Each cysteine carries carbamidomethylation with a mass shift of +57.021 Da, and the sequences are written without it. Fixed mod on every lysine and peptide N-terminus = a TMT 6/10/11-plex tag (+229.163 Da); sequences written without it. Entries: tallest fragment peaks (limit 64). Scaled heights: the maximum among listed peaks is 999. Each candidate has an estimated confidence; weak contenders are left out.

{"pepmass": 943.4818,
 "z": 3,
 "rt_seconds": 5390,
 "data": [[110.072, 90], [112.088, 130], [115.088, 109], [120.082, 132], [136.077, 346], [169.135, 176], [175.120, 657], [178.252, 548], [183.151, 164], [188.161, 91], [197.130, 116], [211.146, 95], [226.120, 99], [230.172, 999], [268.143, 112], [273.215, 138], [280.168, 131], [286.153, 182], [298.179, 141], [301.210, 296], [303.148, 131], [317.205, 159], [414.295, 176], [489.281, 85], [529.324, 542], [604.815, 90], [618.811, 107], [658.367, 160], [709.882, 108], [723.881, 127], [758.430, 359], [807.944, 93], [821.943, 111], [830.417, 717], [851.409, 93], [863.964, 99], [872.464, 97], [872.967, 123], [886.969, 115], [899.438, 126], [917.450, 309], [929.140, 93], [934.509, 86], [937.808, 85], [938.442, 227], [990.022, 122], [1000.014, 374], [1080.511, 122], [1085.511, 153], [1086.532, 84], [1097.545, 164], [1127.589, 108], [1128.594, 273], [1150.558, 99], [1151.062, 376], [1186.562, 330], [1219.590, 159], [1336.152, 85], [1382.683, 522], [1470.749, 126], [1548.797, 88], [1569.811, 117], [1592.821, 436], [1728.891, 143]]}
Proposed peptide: ALDEGDSYRPLPVTFSTTCSVQR - very strong, 99%
Modified residues: only the fixed ones
Formula: C119[13C]4H195N32[15N]O41S
Calculated monoisotopic mass: 2827.4013 Da
Mass error: +7.9 ppm
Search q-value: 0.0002
From protein: Uncharacterized protein (Dhaf_4204, B8FTW9)
Position in protein: 52-74
Organism: Desulfitobacterium hafniense
Neutral mass: 2827.424 Da
Order not fixed by the main ion series: G5-D6, P10-L11, P12-V13, T17-C19, S20-Q22
Ion assignments: 175.12 [y1], 489.28 [y4], 851.41 [y7], 938.44 [y8], 1085.51 [y9], 1186.56 [y10], 1382.68 [y12], 1592.82 [y14], 1000.01 [y17^2], 1150.56 [y20^2], 301.21 [b1], 414.30 [b2], 529.32 [b3], 658.37 [b4], 830.42 [b6], 917.45 [b7], 1080.51 [b8], 618.81 [b9^2], 723.88 [b11^2], 821.94 [b13^2], 872.46 [b14^2], 286.15 [y2-NH3], 899.44 [b7-H2O], 1219.59 [b9-NH3], 273.22 [a1], 937.81 [p-NH3^3], 169.14 [PV-CO internal], 183.15 [PL-CO internal], 197.13 [PV internal], 211.15 [PL internal], 280.17 [PVT-H2O internal], 298.18 [PVT internal], 112.09 [immonium R-NH3], 120.08 [immonium F], 136.08 [immonium Y], 230.17 [cleaved tag], 872.97 [b14^2 M+1]

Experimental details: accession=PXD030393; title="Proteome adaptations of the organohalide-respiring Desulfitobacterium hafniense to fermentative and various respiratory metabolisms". The sample was prepared from Desulfitobacterium hafniense DCB-2. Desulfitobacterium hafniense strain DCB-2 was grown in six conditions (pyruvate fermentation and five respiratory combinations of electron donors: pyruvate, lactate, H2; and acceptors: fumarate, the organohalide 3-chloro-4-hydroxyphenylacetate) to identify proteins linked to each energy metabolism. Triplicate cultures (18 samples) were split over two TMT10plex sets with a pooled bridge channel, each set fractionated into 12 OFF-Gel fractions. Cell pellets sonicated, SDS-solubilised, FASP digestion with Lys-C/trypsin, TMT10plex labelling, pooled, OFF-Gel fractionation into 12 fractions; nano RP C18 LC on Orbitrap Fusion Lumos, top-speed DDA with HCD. Conditions of this sample: strain: DCB-2; material: cells; extract: OFF-Gel peptide fraction; fraction: 02. Proteins were subjected to digestion with trypsin. MS instrument: Orbitrap Fusion Lumos | fragmentation: HCD.